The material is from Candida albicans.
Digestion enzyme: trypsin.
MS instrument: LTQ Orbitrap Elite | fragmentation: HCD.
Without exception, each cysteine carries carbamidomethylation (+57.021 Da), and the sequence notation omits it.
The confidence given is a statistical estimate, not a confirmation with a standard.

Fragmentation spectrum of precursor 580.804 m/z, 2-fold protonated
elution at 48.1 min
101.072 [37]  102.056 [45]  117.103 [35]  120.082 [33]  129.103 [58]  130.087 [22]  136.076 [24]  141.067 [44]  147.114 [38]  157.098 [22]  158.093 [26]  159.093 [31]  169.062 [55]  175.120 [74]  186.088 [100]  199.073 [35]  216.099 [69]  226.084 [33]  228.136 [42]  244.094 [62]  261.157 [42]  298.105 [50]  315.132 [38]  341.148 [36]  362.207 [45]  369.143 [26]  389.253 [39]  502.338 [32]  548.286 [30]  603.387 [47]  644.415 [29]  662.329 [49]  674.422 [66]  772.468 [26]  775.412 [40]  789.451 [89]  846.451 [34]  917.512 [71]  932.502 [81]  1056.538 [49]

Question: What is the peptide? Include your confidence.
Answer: NEQDATLTLR [0.99]

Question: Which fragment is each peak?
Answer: 175.12 (y1 +R); 389.25 (y3 +TL); 502.34 (y4 +L); 603.39 (y5 +T); 674.42 (y6 +A); 789.45 (y7 +D); 917.51 (y8 +Q); 244.09 (b2 +NE); 158.09 (y1-NH3); 226.08 (b2-H2O); 216.10 (a2); 101.07 (Imm-Q); 102.06 (Imm-E)
Probable co-eluting peptide: ANEAINWTNK (2+), giving 147.11 (y1); 186.09 (b2); 261.16 (y2); 315.13 (b3); 362.21 (y3); 548.29 (y4); 662.33 (y5); 775.41 (y6); 846.45 (y7)